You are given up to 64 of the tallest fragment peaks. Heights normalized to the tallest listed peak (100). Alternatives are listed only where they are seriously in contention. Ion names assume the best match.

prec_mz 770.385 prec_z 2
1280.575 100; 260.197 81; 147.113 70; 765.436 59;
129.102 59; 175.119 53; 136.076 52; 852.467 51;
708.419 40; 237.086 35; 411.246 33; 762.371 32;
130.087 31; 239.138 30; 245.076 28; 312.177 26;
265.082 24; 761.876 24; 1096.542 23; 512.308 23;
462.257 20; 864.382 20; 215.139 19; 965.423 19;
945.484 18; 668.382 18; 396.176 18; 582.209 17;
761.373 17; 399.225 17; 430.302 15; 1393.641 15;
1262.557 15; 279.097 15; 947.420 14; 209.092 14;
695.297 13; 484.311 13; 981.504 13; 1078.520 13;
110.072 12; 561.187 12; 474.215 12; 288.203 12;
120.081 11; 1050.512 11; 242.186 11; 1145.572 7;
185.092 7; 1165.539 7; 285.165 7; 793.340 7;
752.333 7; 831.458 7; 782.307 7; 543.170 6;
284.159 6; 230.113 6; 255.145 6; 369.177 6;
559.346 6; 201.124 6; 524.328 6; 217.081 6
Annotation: 147.113 is y1 | 260.197 is y2 | 462.257 is y4 | 285.165 is b2 | 793.340 is b6 | 864.382 is b7 | 965.423 is b8 | 1078.520 is b9 | 1165.539 is b10 | 1280.575 is b11 | 1393.641 is b12 | 129.102 is y1-H2O | 130.087 is y1-NH3 | 242.186 is y2-H2O | 831.458 is y8-NH3 | 947.420 is b8-H2O | 474.215 is b8-H2O^2 | 1262.557 is b11-H2O | 1050.512 is a9 | 761.373 is precursor-H2O^2 | 761.876 is precursor-NH3^2 | 136.076 is immonium Y | 762.371 is precursor-NH3^2 13C
Putative IDs:
1) QRDYETATLSDIK [99%]
Modified residues: none
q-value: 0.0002
Species: Mus musculus
Residues the ladder does not order: Q1-R2, D3-T6

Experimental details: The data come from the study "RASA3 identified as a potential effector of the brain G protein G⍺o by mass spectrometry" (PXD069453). Organism: Mus musculus. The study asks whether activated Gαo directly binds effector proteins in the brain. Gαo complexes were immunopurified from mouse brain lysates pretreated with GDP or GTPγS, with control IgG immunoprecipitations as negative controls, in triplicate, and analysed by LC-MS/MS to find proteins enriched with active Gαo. Sample conditions: material: whole brain lysate immunoprecipitate; treatment: anti-Gαo IP, GDP; dose: 100 µM nucleotide; extract: gel plug in-gel tryptic digest. The enzyme used for digestion was trypsin. Acquired on Q Exactive Plus.